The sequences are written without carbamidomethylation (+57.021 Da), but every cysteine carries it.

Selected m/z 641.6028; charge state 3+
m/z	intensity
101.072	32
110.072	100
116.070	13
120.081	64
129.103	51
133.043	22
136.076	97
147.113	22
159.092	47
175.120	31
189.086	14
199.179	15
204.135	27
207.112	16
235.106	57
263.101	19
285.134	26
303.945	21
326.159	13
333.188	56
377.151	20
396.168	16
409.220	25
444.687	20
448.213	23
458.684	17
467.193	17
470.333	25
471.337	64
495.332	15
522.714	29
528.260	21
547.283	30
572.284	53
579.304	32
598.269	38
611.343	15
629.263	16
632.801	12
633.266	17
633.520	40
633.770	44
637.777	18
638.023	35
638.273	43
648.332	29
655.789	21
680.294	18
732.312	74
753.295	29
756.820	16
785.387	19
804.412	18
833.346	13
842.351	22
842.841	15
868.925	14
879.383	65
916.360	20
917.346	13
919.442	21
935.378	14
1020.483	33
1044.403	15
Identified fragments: 101.07 imm. Q, 110.07 imm. H, 120.08 imm. F, 133.04 imm. C(cam), 136.08 imm. Y, 175.12 y1, 207.11 a2, 235.11 b2, 377.15 b6 2+, 409.22 y3, 458.68 b7 2+, 522.71 b8 2+, 572.28 y4, 638.27 b5, 732.31 y5, 753.30 b6, 879.38 y6, 916.36 b7, 1044.40 b8
Match: YAHHEDYQFCYSFR, very high, 99%
PTMs: only the fixed ones
Molecular formula: C88H111N23O25S
Calculated mass: 1921.7842 Da
Error: +1.2 ppm
Explained intensity: 43%
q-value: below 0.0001
Protein match: Monoacylglycerol lipase ABHD6 (Abhd6, Q8R2Y0)
Location: 52-65
Residues the ladder does not order: Y1-A2, H3-E5, S12-F13

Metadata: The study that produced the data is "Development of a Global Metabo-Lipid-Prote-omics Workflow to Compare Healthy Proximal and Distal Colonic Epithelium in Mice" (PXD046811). Taxon: Mus musculus. Conditions of this sample: genotype: wild type; health: healthy. Proteins were subjected to digestion with trypsin. Fragment spectra were generated by HCD and measured on Q Exactive HF-X.